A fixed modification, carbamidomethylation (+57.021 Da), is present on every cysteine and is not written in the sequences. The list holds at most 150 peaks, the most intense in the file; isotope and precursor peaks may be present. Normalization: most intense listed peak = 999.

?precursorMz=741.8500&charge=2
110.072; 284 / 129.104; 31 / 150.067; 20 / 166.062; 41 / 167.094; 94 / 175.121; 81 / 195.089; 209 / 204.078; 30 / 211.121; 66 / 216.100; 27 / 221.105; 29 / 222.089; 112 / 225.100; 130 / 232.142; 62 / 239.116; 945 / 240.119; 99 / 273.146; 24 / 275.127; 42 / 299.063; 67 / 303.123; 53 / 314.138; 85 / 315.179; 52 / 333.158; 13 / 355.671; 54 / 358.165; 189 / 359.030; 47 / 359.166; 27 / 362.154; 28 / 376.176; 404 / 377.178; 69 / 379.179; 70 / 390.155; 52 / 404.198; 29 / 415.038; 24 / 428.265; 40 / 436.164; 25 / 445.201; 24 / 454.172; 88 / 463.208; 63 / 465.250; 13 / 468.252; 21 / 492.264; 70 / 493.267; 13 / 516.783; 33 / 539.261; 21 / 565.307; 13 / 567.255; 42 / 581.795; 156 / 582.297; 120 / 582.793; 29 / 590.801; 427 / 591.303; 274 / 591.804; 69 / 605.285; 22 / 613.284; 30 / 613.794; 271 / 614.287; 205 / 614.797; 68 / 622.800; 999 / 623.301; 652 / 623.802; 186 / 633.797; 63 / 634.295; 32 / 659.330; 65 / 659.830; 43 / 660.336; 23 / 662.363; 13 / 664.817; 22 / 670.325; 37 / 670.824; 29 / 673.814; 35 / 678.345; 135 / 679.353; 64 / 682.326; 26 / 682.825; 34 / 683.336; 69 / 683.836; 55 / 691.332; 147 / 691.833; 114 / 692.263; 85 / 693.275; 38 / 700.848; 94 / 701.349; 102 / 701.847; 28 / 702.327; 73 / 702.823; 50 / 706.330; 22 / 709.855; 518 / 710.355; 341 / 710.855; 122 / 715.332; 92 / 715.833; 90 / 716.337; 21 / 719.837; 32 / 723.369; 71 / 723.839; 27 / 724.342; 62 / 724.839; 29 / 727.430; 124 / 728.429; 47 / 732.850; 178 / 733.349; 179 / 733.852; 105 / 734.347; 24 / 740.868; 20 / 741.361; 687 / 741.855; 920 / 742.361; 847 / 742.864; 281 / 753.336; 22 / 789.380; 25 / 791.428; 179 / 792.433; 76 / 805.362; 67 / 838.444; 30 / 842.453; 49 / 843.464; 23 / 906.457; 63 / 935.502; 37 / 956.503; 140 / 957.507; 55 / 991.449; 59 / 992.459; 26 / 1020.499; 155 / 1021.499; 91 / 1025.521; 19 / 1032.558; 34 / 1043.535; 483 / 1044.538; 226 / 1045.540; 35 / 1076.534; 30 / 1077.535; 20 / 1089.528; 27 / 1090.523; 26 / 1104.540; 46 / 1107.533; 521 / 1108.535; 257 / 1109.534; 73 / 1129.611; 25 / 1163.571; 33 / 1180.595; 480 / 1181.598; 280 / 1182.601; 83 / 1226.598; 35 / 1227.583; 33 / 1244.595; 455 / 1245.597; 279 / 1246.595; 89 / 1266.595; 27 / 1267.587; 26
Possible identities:
1. THHSNDIWIM(ox)GR (confidence 0.99)
Mods: oxidation on M10 | Formula: C63H95N21O19S | Precursor error: +1.4 ppm | Stretches of unproven order: none
Fragment annotation:
110.072 imm. H
175.121 y1
211.121 a2
221.105 b2-H2O
225.100 internal-HS
232.142 y2
239.116 b2
240.119 b2 M+1
275.127 internal-HH
315.179 y3-CH4SO
358.165 b3-H2O
359.166 b3-H2O M+1
362.154 y3-NH3
376.176 b3
377.178 b3 M+1
379.179 y3
428.265 y4-CH4SO
445.201 b4-H2O
454.172 internal-HSND
463.208 b4
492.264 y4
493.267 y4 M+1
590.801 y10-CH4SO++
591.303 y10-CH4SO++ M+1
591.804 y10-CH4SO++ M+2
613.794 y10-H2O++
614.287 y10-NH3++
622.800 y10++
623.301 y10++ M+1
623.802 y10++ M+2
659.330 y11-CH4SO++
659.830 y11-CH4SO++ M+1
660.336 y11-CH4SO++ M+2
678.345 y5
679.353 y5 M+1
682.326 y11-H2O++
682.825 y11-H2O++ M+1
691.332 y11++
691.833 y11++ M+1
709.855 precursor-CH4SO++
710.355 precursor-CH4SO++ M+1
710.855 precursor-CH4SO++ M+2
727.430 y6-CH4SO
728.429 y6-CH4SO M+1
732.850 precursor-H2O++
733.349 precursor-H2O++ M+1
733.852 precursor-H2O++ M+2
734.347 precursor-H2O++ M+3
741.855 precursor++
742.361 precursor++ M+1
742.864 precursor++ M+2
791.428 y6
792.433 y6 M+1
805.362 b7
842.453 y7-CH4SO
843.464 y7-CH4SO M+1
906.457 y7
956.503 y8-CH4SO
957.507 y8-CH4SO M+1
991.449 b8
992.459 b8 M+1
1020.499 y8
1021.499 y8 M+1
1043.535 y9-CH4SO
1044.538 y9-CH4SO M+1
1045.540 y9-CH4SO M+2
1076.534 a9
1077.535 a9 M+1
1089.528 y9-H2O
1090.523 y9-H2O M+1
1104.540 b9
1107.533 y9
1108.535 y9 M+1
1109.534 y9 M+2
1180.595 y10-CH4SO
1181.598 y10-CH4SO M+1
1182.601 y10-CH4SO M+2
1244.595 y10
1245.597 y10 M+1
1246.595 y10 M+2

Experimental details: The sample is from Homo sapiens. The proteins were cleaved with trypsin. Fragmentation by HCD.